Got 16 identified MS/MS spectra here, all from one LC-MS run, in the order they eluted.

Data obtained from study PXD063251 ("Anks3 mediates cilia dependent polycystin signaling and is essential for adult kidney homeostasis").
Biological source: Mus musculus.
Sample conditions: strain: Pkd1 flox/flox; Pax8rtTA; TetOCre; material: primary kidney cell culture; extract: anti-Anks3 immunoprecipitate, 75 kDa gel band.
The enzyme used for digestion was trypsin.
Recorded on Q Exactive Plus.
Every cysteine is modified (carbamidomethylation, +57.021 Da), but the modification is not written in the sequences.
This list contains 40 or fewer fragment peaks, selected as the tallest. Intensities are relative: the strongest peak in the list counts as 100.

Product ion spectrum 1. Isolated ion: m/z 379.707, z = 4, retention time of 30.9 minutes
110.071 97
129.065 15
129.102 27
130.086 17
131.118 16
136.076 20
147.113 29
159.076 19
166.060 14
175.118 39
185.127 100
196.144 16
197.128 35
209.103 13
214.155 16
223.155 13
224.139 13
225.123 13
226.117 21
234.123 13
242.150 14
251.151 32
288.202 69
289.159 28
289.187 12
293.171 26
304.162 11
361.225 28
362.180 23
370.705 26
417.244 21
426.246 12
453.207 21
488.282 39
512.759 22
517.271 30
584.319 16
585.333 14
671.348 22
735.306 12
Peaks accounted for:
147.11: y(1) +K
289.19: y(3) +AA
426.25: y(4) +H
584.32: y(6) +SA
671.35: y(7) +S
512.76: y(10) 2+ +PQQ
242.15: b(2) +LQ
129.10: y(1)-H2O
130.09: y(1)-NH3
224.14: b(2)-H2O
225.12: b(2)-NH3
214.16: a(2)
110.07: immonium H
Best hit: LQLHPQQSSAHAAK, probability 0.99

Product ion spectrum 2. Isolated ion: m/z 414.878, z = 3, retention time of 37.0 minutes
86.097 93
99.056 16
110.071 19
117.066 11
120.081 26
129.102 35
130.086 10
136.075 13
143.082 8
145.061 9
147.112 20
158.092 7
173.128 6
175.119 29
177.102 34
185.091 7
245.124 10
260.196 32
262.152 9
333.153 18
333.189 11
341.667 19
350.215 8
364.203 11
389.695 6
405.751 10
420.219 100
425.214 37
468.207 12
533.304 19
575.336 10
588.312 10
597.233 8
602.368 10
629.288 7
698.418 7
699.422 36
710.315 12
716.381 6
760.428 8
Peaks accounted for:
175.12: y(1) +R
262.15: y(2) +S
333.19: y(3) +A
420.22: y(4) +S
533.30: y(5) +L
760.43: y(7) +NL
145.06: b(2) +GS
597.23: b(6)
710.32: b(7) +L
158.09: y(1)-NH3
245.12: y(2)-NH3
117.07: a(2)
86.10: immonium L/I
110.07: immonium H
Best hit: GSSNHNLLSASR, probability 0.99

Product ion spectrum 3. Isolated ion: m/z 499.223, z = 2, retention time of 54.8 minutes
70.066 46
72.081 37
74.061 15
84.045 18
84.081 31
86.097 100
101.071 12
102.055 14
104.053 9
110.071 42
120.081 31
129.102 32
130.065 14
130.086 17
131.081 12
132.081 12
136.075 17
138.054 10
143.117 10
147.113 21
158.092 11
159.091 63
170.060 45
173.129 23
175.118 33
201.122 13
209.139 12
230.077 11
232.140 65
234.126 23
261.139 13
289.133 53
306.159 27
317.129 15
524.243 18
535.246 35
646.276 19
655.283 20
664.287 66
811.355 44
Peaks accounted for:
175.12: y(1) +R
232.14: y(2) +G
535.25: y(5) +STD
664.29: y(6) +E
811.36: y(7) +F
158.09: y(1)-NH3
646.28: y(6)-H2O
306.16: a(2)
74.06: immonium T
84.05: immonium E-H2O
102.06: immonium E
120.08: immonium F
159.09: immonium W
Best hit: WFESTDGR, probability 0.99

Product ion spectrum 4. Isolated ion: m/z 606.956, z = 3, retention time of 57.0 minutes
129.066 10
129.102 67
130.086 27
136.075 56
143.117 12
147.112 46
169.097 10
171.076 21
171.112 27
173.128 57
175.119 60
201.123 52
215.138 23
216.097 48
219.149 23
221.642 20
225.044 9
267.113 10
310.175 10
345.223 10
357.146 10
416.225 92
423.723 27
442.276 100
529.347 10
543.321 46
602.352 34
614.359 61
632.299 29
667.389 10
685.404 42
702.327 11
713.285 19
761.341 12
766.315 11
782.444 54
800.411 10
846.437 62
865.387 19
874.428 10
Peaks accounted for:
147.11: y(1) +K
602.35: y(6)
846.44: y(8) +PM[Oxidation]
423.72: y(8) 2+
216.10: b(2) +QS
129.10: y(1)-H2O
130.09: y(1)-NH3
782.44: y(8)-CH4SO
713.29: b(7)-H2O
Best hit: QSGNQDTLEPM[Oxidation]GPSTIK, probability 0.90

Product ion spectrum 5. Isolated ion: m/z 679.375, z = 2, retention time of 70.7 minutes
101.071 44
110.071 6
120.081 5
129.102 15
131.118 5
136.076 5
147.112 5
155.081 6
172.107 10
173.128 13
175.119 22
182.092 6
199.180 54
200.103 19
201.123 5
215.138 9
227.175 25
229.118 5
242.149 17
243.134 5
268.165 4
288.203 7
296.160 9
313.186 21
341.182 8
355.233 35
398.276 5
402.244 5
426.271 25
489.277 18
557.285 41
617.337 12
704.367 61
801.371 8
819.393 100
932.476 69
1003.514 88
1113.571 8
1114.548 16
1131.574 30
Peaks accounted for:
175.12: y(1) +R
288.20: y(2) +I
402.24: y(3) +N
489.28: y(4) +S
617.34: y(5) +Q
704.37: y(6) +S
819.39: y(7) +D
932.48: y(8) +I
1003.51: y(9) +A
1131.57: y(10) +Q
227.18: b(2) +LL
355.23: b(3) +Q
426.27: b(4) +A
1113.57: y(10)-H2O
1114.55: y(10)-NH3
557.29: y(10)-H2O 2+
199.18: a(2)
398.28: a(4)
172.11: QA-CO internal
200.10: QA internal
201.12: ID-CO internal
229.12: ID internal
242.15: LQ internal
313.19: LQA internal
101.07: immonium Q
Best hit: LLQAIDSQSNIR, probability 0.99

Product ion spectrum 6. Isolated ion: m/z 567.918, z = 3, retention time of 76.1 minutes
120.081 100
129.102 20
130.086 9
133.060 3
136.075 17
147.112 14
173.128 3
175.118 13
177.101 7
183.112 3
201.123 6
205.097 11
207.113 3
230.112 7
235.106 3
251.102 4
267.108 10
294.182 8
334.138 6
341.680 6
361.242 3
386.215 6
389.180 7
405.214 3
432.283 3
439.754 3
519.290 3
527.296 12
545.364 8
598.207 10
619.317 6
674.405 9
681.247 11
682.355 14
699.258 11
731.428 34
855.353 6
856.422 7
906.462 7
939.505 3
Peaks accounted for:
147.11: y(1) +K
294.18: y(2) +F
682.36: y(5) +PYQ
341.68: y(5) 2+
856.42: y(7) +SS
267.11: b(2) +HE
598.21: b(5) +DSE
699.26: b(6) +T
129.10: y(1)-H2O
130.09: y(1)-NH3
405.21: y(3)-NH3
681.25: b(6)-H2O
207.11: FS-CO internal
235.11: FS internal
389.18: PYQ internal
120.08: immonium F
136.08: immonium Y
Best hit: HEDSETFSSPYQFK, probability 0.99

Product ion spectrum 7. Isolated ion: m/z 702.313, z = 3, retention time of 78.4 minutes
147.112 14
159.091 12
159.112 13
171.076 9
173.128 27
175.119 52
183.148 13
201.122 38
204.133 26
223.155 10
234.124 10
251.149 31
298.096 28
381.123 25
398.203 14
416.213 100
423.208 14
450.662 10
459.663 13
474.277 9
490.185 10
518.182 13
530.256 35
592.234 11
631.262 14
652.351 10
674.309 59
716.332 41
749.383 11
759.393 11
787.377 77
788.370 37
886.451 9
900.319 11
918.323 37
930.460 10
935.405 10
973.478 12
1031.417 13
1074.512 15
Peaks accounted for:
147.11: y(1) +K
204.13: y(2) +G
416.21: y(4) +PD
530.26: y(5) +N
716.33: y(6) +W
787.38: y(7) +A
886.45: y(8) +V
973.48: y(9) +S
1074.51: y(10) +T
918.32: b(8)
459.66: b(8) 2+
1031.42: b(9) +L
398.20: y(4)-H2O
171.08: b(2)-CH4SO
900.32: b(8)-H2O
450.66: b(8)-H2O 2+
173.13: SL-CO internal
201.12: SL internal
159.09: immonium W
Best hit: M[Oxidation]SQSHEDSLTSVAWNPDGK, probability 0.99

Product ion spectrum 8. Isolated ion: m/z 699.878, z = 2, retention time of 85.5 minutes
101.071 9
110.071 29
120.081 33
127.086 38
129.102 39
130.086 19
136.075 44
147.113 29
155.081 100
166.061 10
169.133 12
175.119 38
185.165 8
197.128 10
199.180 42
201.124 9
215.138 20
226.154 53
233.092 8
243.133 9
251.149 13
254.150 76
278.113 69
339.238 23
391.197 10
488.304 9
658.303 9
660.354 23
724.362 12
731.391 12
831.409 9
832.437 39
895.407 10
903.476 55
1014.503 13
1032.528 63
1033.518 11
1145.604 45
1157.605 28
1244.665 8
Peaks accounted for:
147.11: y(1) +K
488.30: y(4) +ELV
660.35: y(6) +GD
731.39: y(7) +A
832.44: y(8) +T
903.48: y(9) +A
1032.53: y(10) +E
1145.60: y(11) +L
1244.67: y(12) +V
155.08: b(2) +GP
254.15: b(3) +V
129.10: y(1)-H2O
130.09: y(1)-NH3
1014.50: y(10)-H2O
127.09: a(2)
226.15: a(3)
169.13: PV-CO internal
197.13: PV internal
215.14: LE-CO internal
243.13: LE internal
Best hit: GPVLEATAGDELVK, probability 0.99

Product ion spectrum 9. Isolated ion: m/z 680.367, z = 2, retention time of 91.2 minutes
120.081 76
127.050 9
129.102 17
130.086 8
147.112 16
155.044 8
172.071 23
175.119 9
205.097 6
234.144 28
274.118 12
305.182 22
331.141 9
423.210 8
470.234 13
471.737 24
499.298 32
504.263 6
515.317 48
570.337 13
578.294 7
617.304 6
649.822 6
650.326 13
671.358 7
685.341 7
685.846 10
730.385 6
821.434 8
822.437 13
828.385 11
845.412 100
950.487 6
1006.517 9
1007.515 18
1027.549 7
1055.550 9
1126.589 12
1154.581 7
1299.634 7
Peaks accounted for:
147.11: y(1) +K
234.14: y(2) +S
305.18: y(3) +A
515.32: y(5) +PL
470.23: b(4)
617.30: b(5) +F
730.39: b(6) +I
845.41: b(7) +D
423.21: b(7) 2+
471.74: b(8) 2+ +P
1055.55: b(9) +L
1126.59: b(10) +A
129.10: y(1)-H2O
130.09: y(1)-NH3
828.39: b(7)-NH3
1027.55: a(9)
671.36: p-H2O 2+
120.08: immonium F
Best hit: RPTDFIDPLASK, probability 0.99
Probable second peptide in the scan: GNFGGSFAGSFGGAGGHAPGVAR, 3+, precursor 678.99. Ions: b(2) 172.07, y(1) 175.12, y(5) 499.30, y(6) 570.34, y(9) 821.43, y(12) 1006.52

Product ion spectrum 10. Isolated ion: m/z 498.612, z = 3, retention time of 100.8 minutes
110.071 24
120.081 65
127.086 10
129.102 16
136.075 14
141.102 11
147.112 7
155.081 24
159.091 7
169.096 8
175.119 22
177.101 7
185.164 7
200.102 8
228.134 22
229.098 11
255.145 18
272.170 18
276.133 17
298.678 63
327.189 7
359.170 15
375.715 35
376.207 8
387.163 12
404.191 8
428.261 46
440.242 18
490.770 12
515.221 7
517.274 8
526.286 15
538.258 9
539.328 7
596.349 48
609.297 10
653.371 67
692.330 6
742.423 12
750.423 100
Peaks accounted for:
175.12: y(1) +R
272.17: y(2) +P
428.26: y(4) +GV
596.35: y(6) +PA
298.68: y(6) 2+
653.37: y(7) +G
327.19: y(7) 2+
750.42: y(8) +P
375.72: y(8) 2+
228.13: b(3) +GAV
255.15: y(2)-NH3
127.09: PG-CO internal
141.10: PA-CO internal
155.08: PG internal
169.10: PA internal
200.10: QA internal
276.13: AGF internal
404.19: QAGF internal
120.08: immonium F
Best hit: GAVQAGFLPGPAGVPR, probability 0.90

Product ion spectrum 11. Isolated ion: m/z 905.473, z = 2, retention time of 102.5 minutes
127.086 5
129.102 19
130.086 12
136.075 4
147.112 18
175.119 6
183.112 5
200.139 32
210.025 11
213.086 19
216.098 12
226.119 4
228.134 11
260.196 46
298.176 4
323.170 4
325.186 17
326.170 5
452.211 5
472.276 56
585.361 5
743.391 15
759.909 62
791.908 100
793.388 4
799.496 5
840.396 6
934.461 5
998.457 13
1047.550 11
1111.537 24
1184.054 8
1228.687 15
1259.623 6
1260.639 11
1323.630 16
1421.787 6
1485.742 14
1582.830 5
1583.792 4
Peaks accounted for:
147.11: y(1) +K
260.20: y(2) +I
472.28: y(4) +PD
585.36: y(5) +L
1260.64: y(11)
1485.74: y(13) +PQ
743.39: y(13) 2+
1582.83: y(14) +P
791.91: y(14) 2+
228.13: b(2) +NL
325.19: b(3) +P
129.10: y(1)-H2O
130.09: y(1)-NH3
759.91: y(14)-CH4SO 2+
200.14: a(2)
213.09: PD internal
226.12: PQ internal
323.17: PPQ internal
326.17: LPD internal
452.21: PPQE internal
Best hit: NLPPQEQM[Oxidation]ISALPDIK, probability 0.90

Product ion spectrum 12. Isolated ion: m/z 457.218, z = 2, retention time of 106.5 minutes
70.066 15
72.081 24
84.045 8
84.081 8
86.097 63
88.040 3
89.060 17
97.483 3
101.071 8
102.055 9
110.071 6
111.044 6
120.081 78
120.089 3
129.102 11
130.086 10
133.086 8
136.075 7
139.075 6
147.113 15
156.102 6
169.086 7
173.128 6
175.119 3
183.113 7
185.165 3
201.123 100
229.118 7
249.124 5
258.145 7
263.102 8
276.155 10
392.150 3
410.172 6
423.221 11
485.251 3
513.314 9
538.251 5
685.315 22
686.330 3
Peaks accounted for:
147.11: y(1) +K
276.16: y(2) +E
423.22: y(3) +F
538.25: y(4) +D
685.32: y(5) +F
229.12: b(2) +DI
129.10: y(1)-H2O
130.09: y(1)-NH3
258.15: y(2)-H2O
88.04: a(1)
201.12: a(2)
263.10: FD internal
410.17: FDF internal
84.05: immonium E-H2O
84.08: immonium K-NH3
86.10: immonium L/I
102.06: immonium E
120.08: immonium F
Best hit: DIFDFEK, probability 0.99

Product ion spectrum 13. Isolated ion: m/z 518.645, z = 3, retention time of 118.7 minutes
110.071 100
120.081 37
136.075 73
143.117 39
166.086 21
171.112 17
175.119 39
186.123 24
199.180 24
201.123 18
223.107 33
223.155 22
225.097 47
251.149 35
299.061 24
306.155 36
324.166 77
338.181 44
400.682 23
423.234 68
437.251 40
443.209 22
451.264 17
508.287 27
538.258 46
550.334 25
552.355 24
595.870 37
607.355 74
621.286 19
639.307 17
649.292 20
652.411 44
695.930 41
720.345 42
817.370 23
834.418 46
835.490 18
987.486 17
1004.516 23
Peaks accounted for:
175.12: y(1) +R
552.36: y(10) 2+
595.87: y(11) 2+ +S
652.41: y(12) 2+ +L
695.93: y(13) 2+ +S
223.11: a(2)
136.08: immonium Y
Best hit: YSLSPRPPILAALR, probability 0.90

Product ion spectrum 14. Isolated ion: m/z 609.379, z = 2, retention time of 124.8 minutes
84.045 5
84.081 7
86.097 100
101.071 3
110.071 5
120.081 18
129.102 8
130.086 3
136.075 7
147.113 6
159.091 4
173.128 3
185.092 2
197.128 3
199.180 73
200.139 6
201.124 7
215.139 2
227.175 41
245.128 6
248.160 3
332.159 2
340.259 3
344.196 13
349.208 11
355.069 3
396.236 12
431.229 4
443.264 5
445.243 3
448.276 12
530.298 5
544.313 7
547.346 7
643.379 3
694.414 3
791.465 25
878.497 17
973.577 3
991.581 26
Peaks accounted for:
147.11: y(1) +K
248.16: y(2) +T
349.21: y(3) +T
448.28: y(4) +V
547.35: y(5) +V
694.41: y(6) +F
791.47: y(7) +P
396.24: y(7) 2+
878.50: y(8) +S
991.58: y(9) +L
227.18: b(2) +II
340.26: b(3) +L
129.10: y(1)-H2O
130.09: y(1)-NH3
973.58: y(9)-H2O
199.18: a(2)
173.13: LS-CO internal
185.09: SP internal
201.12: LS internal
245.13: PF internal
332.16: SPF internal
344.20: PFV internal
431.23: SPFV internal
443.26: PFVV internal
445.24: LSPF internal
544.31: PFVVT internal
84.08: immonium K-NH3
86.10: immonium L/I
120.08: immonium F
Best hit: IILSPFVVTTK, probability 0.99

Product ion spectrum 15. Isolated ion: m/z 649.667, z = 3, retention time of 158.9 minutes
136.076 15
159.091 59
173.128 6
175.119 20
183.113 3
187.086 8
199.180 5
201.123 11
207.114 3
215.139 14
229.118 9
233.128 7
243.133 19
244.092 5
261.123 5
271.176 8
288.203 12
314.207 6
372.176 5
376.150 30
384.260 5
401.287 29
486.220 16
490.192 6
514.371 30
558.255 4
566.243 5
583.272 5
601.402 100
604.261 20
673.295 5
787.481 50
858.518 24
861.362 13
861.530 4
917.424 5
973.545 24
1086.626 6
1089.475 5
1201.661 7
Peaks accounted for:
175.12: y(1) +R
288.20: y(2) +I
401.29: y(3) +L
514.37: y(4) +I
601.40: y(5) +S
787.48: y(6) +W
858.52: y(7) +A
973.55: y(8) +D
1086.63: y(9) +L
1201.66: y(10) +D
243.13: b(2) +LE
372.18: b(3) +E
486.22: b(4) +N
583.27: b(5) +P
861.36: b(7) +YD
1089.48: b(9) +LD
271.18: y(2)-NH3
384.26: y(3)-NH3
566.24: b(5)-NH3
215.14: a(2)
173.13: SI-CO internal
183.11: SI-H2O internal
201.12: SI internal
229.12: DL internal
233.13: PY-CO internal
244.09: EN internal
261.12: PY internal
314.21: SIL internal
376.15: PYD internal
490.19: NPYD internal
604.26: PYDLD internal
136.08: immonium Y
159.09: immonium W
Best hit: LEENPYDLDAWSILIR, probability 0.99

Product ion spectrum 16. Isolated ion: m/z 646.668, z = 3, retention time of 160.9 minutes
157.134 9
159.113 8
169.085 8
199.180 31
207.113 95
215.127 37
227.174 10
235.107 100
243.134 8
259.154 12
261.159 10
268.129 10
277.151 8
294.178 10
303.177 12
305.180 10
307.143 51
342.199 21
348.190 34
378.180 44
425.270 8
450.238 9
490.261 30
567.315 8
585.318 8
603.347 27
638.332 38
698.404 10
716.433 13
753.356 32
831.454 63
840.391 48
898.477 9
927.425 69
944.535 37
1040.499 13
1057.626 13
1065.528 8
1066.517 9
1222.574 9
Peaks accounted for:
307.14: y(2) +CK
378.18: y(3) +A
638.33: y(5) +FL
753.36: y(6) +D
840.39: y(7) +S
927.43: y(8) +S
1040.50: y(9) +L
585.32: b(6)
698.40: b(7) +L
898.48: b(9) +EA
1222.57: y(11)-H2O
567.32: b(6)-H2O
159.11: a(2)
Best hit: VSSPTLLEALSSDFLACK, probability 0.99